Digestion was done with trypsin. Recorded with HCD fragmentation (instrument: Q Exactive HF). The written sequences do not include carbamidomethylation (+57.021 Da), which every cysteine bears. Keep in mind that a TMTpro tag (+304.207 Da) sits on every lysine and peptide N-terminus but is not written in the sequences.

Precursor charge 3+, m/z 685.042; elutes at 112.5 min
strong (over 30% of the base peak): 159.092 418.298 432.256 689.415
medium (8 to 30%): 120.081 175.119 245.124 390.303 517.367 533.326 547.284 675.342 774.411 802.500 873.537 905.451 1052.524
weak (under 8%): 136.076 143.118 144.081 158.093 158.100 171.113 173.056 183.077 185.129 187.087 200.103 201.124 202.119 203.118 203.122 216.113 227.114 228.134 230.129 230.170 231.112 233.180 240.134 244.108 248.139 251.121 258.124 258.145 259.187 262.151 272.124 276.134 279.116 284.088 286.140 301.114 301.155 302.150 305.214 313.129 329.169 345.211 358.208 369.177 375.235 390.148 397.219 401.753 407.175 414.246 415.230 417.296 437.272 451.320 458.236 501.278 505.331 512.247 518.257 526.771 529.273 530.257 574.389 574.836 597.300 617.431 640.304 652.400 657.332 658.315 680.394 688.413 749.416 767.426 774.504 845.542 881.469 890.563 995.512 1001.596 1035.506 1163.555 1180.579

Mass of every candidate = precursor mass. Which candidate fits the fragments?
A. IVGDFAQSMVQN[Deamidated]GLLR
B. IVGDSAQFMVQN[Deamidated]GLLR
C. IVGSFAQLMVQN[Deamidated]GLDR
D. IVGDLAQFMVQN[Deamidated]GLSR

IVGDLAQFMVQN[Deamidated]GLSR, option D. Matched b and y ions by option: 5 for A, 5 for B, 5 for C and 17 for D.

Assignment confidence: firm
Fragment ions:
689.415 b4
432.256 y4
418.298 b1
120.081 F immonium
802.500 b5
547.284 y5
873.537 b6
675.342 y6
517.367 b2
175.119 y1
774.411 y7
390.303 a1
905.451 y8
1052.524 y9
245.124 y2-17
305.214 intact tag
200.103 int AQ
1001.596 b7
658.315 y6-17
262.151 y2
251.121 int FM-28
530.257 y5-17
574.389 b3
272.124 int VGD
158.093 y1-17
529.273 y5-18
279.116 int FM
415.230 y4-17
248.139 int QF-28
657.332 y6-18
414.246 y4-18
173.056 int GD
774.504 a5
240.134 int GLS-18
375.235 y3
329.169 y6-18^2
276.134 int QF
228.134 int VQ
201.124 int LS
258.145 int GLS
143.118 int GL-28
286.140 int GDL
301.114 int QN[Deamidated]G
845.542 a6
185.129 int LA
171.113 int GL
407.175 int QFM
358.208 y3-17
1163.555 y10-17
1180.579 y10